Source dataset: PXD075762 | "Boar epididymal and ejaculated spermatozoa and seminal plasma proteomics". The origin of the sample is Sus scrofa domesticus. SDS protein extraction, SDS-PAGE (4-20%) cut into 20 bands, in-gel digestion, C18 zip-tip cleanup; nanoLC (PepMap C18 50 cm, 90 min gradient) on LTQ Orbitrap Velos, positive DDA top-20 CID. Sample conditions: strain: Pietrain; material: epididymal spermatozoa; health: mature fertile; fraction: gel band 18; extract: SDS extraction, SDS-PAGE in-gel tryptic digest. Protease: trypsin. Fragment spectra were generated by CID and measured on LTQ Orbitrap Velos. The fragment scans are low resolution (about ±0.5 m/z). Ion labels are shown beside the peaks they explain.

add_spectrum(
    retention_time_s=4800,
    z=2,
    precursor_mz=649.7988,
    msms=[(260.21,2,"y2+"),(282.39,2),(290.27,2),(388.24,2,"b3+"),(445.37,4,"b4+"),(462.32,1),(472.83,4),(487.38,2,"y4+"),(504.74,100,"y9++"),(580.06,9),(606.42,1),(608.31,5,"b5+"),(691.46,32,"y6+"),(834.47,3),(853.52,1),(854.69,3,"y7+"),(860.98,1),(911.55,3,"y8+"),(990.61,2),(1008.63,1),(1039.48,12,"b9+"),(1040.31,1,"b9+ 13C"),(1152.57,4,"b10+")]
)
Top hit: C(pyrocam)FPGYGM(ox)NILK (moderate, 75%)